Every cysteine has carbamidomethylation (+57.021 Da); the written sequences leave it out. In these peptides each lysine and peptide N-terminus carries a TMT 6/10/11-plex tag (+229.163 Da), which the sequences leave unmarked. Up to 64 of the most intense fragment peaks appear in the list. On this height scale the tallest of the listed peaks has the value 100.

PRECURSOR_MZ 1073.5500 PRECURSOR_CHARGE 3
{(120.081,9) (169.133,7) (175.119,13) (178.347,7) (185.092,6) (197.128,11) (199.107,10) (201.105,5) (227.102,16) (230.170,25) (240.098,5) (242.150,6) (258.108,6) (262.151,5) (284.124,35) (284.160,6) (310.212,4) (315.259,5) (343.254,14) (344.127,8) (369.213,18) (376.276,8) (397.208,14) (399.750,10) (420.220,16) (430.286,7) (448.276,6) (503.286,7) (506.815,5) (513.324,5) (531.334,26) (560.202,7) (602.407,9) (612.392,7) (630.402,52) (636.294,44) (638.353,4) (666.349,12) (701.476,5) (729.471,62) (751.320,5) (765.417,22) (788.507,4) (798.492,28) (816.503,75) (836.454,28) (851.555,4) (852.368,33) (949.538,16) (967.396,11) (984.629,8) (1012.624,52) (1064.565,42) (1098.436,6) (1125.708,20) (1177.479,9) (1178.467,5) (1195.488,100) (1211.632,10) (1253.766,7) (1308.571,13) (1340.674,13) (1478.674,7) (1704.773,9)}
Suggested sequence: LSTVVSPVIQSSSPEGLIPMDTDSESASR
Confidence: 99%
Modified residues: only the fixed ones
Elemental formula: C133[13C]4H229N34[15N]O51S
Precursor mass error: +1.7 ppm
Share of listed intensity explained: 78%
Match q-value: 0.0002
Protein match: tRNA (32-2'-O)-methyltransferase regulator THADA (THADA, Q6YHU6)
Species: Homo sapiens
Precursor neutral mass: 3217.628 Da
Assignments: internal-PV-CO 169.133; y1 175.119; internal-SP 185.092; internal-PV 197.128; internal-PE-CO 199.107; internal-PE 227.102; tag ion 230.170; internal-IQ 242.150; y2 262.151; internal-PEG 284.124; internal-VSP 284.160; internal-PVI 310.212; a1 315.259; b1 343.254; internal-PMD 344.127; internal-PEGL 397.208; y4 420.220; b2 430.286; b3-H2O 513.324; b3 531.334; internal-PMDTD 560.202; a4 602.407; b4-H2O 612.392; b4 630.402; y6 636.294; a5 701.476; b5 729.471; y7 751.320; a6 788.507; b6-H2O 798.492; b6 816.503; y8 852.368; y9 967.396; a8 984.629; b8 1012.624; y10 1098.436; b9 1125.708; y11-H2O 1177.479; y11-NH3 1178.467; y11 1195.488; b10 1253.766; y12 1308.571; y14 1478.674; y16 1704.773

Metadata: Organisms in this study: Homo sapiens and Mus musculus. The sample: material: patient-derived xenograft tumor; clinical group: ER-positive breast cancer; fraction: 05. The peptides come from proteins digested with trypsin. Peptides were fragmented with HCD and the spectra were recorded on LTQ Orbitrap.